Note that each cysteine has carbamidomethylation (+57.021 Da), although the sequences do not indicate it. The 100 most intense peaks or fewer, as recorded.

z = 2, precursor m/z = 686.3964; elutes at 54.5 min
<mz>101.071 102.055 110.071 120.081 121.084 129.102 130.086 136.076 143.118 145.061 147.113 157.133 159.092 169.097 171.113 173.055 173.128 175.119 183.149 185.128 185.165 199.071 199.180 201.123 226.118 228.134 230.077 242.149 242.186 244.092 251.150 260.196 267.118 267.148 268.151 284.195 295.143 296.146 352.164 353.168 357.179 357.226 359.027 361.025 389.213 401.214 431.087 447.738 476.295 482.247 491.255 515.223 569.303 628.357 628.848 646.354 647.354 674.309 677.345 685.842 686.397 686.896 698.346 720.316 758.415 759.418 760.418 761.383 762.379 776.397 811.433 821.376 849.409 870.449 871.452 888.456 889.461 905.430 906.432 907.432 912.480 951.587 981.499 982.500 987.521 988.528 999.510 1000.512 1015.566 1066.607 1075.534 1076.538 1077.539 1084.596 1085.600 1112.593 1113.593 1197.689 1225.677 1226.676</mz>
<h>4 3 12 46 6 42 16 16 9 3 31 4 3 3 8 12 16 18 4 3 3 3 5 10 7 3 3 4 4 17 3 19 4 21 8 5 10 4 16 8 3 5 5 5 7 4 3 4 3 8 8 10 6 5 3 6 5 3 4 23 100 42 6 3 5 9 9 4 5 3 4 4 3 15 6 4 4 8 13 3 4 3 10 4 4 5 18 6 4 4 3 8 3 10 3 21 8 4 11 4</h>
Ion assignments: prec 2+ 686.397, y1-H2O 129.102, prec 2+ 13C 686.896, y1 147.113, b10 1112.593, y2 260.196, b9 999.510, a2 173.128, y1-NH3 130.086, b11 1225.677, a10 1084.596, b9-H2O 981.499, b2 201.123, b9-H2O 2+ 491.255, b10 13C 1113.593, b5 569.303, b6 698.346, b9 13C 1000.512, b3 357.226, b7 811.433, b11 13C 1226.676, y2-H2O 242.186, b8 912.480, a11 1197.689, b8-H2O 2+ 447.738, y9 1015.566, b9-H2O 13C 982.500, a10 13C 1085.600, imm. E 102.055
First choice: SIRPDEITSILK - firm, 99%
Formula: C60H106N16O20
Mass error: +1.0 ppm
Explained intensity: 46%
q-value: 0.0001
Precursor neutral mass: 1370.778 Da

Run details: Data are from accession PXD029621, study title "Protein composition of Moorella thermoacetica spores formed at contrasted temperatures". The sample was prepared from Moorella thermoacetica ATCC 39073. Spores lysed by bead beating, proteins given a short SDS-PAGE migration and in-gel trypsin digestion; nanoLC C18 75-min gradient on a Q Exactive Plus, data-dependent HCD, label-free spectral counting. The sample: strain: ATCC 39073; material: spores; treatment: sporulation at 55 °C; medium: meat liver agar; extract: total spore protein extract. Proteolysis: trypsin. Mass spectrometer Exactive Plus, fragmentation HCD.